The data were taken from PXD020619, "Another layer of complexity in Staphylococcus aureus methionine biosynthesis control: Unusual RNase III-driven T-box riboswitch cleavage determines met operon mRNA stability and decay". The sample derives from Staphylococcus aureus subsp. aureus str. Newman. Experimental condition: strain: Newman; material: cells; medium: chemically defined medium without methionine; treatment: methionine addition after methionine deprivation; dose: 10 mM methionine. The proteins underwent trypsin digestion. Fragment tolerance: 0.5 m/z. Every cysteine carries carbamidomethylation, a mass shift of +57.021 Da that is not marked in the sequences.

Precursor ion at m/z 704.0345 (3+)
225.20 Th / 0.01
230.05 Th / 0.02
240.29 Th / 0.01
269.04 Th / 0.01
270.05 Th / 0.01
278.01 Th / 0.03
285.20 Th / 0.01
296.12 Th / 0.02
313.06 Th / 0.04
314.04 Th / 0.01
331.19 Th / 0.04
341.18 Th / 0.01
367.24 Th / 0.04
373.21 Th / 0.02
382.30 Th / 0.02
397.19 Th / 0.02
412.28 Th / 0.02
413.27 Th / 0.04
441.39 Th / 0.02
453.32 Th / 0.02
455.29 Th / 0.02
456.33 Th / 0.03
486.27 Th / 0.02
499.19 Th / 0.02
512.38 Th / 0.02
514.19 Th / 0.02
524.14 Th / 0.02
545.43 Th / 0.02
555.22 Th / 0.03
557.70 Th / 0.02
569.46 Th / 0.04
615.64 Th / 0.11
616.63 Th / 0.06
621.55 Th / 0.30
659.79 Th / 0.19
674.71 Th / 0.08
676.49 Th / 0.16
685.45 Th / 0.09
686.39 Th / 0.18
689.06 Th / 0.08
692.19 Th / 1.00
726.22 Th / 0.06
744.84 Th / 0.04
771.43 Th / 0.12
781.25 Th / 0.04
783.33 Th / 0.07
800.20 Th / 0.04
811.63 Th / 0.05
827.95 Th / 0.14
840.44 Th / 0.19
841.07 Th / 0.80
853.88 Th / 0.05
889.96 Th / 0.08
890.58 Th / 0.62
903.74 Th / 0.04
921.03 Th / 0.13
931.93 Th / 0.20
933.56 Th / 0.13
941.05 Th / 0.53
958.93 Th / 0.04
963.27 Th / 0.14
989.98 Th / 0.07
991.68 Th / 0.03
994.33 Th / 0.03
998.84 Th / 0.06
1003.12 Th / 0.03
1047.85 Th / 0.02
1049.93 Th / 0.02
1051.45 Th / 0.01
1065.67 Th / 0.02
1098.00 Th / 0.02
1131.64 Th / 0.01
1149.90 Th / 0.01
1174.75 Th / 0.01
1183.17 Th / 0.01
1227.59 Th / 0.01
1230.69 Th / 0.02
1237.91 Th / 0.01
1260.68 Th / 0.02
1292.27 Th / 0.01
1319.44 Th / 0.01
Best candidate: DNTVDDVIELSDK[Label:13C(6)15N(2)]LYNLK[Label:13C(6)15N(2)]
ID confidence: almost certain
Next best: none close
Modifications: a heavy SILAC label on K13 and a heavy SILAC label on K18
Molecular formula: C79[13C]12H148N18[15N]4O34
Error: +0.2 ppm
Explained intensity: 39%
Taxon: Staphylococcus aureus
Order not shown by the fragments: D1-N2, I8-L10, S11-K18
Fragment annotation:
676.49  y(11)^2
726.22  y(12)^2
841.07  y(14)^2
890.58  y(15)^2
941.05  y(16)^2
230.05  b(2)
331.19  b(3)
557.70  b(10)^2
931.93  y(16)-H2O^2
659.79  y(17)-H2O^3
313.06  b(3)-H2O
412.28  b(4)-H2O